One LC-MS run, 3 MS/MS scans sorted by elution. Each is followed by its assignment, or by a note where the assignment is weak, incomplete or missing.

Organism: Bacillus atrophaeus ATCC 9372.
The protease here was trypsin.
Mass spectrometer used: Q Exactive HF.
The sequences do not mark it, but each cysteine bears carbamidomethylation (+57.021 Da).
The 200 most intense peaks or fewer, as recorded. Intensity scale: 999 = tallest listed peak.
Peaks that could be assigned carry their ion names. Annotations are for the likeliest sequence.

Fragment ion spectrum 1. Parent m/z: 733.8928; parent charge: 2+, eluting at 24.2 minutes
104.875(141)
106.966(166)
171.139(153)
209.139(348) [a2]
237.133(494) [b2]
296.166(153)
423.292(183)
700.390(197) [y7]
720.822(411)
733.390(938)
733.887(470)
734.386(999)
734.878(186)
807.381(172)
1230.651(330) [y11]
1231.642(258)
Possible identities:
* HVLCEKPLASNAK | 60%
* none of these | 40%

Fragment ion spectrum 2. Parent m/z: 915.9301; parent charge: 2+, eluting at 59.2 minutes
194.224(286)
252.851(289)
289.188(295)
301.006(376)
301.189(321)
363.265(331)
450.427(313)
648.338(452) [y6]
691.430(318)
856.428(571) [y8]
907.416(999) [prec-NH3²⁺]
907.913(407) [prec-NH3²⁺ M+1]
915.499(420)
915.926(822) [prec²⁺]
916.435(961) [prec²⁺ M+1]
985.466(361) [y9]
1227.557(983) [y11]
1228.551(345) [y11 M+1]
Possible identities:
* WGNFVNQEAHGESVTR | 90%

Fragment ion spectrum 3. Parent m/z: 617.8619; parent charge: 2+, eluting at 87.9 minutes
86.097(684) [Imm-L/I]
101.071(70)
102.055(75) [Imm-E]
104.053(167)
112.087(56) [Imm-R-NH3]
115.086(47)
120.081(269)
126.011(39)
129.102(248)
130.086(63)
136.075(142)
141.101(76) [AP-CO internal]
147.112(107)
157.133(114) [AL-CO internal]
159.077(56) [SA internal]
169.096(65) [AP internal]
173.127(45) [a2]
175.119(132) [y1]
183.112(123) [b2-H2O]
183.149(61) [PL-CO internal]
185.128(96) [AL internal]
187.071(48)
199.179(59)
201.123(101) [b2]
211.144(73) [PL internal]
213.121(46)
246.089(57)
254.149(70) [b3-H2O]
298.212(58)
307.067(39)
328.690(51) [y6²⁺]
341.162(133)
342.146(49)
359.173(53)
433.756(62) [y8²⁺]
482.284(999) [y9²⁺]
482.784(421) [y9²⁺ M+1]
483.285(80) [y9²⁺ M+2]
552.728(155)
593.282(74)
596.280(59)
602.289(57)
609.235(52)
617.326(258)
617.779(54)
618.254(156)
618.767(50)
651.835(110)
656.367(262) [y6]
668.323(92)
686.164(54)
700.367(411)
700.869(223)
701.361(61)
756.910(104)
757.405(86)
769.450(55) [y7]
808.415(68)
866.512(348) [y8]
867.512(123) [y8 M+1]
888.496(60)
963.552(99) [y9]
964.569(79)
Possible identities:
* ISAPPLPEAALR | 99%